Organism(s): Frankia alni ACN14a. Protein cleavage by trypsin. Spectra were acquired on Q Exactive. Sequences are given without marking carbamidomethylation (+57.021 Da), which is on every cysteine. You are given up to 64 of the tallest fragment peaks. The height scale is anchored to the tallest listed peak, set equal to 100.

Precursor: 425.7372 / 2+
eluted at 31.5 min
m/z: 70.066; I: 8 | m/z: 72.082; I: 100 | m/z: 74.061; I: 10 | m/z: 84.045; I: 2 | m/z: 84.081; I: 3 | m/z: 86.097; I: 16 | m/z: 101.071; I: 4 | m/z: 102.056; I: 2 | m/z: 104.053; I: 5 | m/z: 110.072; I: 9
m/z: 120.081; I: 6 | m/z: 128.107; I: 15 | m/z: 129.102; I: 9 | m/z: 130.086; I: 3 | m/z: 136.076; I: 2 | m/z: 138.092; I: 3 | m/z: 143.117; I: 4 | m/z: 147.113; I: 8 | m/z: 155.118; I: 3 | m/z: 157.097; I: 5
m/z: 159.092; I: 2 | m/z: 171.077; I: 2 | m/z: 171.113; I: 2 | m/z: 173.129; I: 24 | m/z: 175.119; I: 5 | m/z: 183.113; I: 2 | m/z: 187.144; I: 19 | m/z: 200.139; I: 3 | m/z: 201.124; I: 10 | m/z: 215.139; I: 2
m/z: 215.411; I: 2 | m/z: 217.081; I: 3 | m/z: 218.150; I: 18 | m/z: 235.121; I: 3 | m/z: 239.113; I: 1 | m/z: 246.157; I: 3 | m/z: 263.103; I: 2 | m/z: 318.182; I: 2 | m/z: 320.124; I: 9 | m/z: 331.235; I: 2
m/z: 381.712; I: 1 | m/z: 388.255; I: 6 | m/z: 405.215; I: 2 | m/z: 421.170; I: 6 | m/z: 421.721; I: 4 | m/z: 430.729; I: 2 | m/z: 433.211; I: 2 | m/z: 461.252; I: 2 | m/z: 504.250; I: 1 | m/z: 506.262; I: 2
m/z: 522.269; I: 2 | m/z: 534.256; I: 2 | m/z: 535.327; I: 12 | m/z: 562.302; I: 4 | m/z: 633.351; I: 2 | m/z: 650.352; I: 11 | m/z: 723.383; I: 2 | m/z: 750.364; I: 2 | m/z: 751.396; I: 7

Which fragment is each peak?
mz,ion
147.113,y1 +K
218.150,y2 +A
331.235,y3 +I
388.255,y4 +G
535.327,y5 +F
650.352,y6 +D
751.396,y7 +T
201.124,b2 +VT
129.102,y1-H2O
130.086,y1-NH3
200.139,y2-H2O
183.113,b2-H2O
173.129,a2
143.117,internal GI-CO
171.113,internal GI
217.081,internal TD
263.103,internal DF
318.182,internal FGI
320.124,internal DFG
421.170,internal TDFG
433.211,internal DFGI
72.082,V immonium
74.061,T immonium
84.081,K-NH3 immonium
86.097,L/I immonium
120.081,F immonium

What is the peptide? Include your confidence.
VTDFGIAK (prob. 0.99)

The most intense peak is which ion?
The peak at m/z 72.082 is the ion V immonium, which here means the immonium ion of valine.

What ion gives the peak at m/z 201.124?
mz=201.124; ion=b2; description=the first 2 residues (VT), charge 1+

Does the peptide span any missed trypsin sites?
None.